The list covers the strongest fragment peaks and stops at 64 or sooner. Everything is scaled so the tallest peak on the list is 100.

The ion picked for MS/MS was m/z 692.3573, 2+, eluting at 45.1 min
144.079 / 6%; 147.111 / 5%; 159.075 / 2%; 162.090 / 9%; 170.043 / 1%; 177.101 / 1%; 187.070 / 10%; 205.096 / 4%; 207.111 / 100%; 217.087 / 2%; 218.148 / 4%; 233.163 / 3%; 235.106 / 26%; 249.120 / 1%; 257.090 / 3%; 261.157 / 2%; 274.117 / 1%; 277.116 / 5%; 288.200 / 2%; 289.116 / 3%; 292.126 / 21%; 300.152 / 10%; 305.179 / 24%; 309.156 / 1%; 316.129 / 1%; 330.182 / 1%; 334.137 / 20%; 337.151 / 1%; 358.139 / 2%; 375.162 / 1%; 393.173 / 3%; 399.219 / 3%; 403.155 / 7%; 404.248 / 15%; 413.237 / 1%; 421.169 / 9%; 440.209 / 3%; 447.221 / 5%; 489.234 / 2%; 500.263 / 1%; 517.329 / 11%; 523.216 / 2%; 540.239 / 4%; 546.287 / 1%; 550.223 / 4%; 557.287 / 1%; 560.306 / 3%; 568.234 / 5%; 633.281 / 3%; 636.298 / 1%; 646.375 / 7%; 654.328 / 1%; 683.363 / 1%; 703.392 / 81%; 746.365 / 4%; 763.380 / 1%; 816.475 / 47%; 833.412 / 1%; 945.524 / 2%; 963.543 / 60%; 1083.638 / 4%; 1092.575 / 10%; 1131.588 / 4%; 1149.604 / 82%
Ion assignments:
147.11	y1 +K
218.15	y2 +A
305.18	y3 +S
404.25	y4 +V
517.33	y5 +L
646.38	y6 +E
703.39	y7 +G
816.48	y8 +L
963.54	y9 +F
1092.58	y10 +E
1149.60	y11 +G
235.11	b2 +SF
292.13	b3 +G
421.17	b4 +E
568.23	b5 +F
945.52	y9-18
1131.59	y11-18
274.12	b3-18
403.16	b4-18
550.22	b5-18
207.11	a2
393.17	a4
540.24	a5
159.08	internal-SA
177.10	internal-FG-28
187.07	internal-GE
205.10	internal-FG
233.16	internal-FL-28
249.12	internal-EF-28
261.16	internal-FL
277.12	internal-EF
300.15	internal-LGE
316.13	internal-FGE-18
334.14	internal-FGE
399.22	internal-GELV
413.24	internal-LGEL
447.22	internal-GEFL
Call: SFGEFLGELVSAK
Reliability: good, 90%
Monoisotopic mass: 1382.7082 Da | Cleavages seen: 11 of 12 | Termini: one end was not made by the enzyme | Residues whose order the peaks leave open: S1-F2

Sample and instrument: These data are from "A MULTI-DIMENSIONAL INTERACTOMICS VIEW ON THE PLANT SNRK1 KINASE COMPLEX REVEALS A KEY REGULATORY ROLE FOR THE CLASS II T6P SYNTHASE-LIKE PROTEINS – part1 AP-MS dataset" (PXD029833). This sample is of Arabidopsis thaliana origin. The sample was digested using trypsin.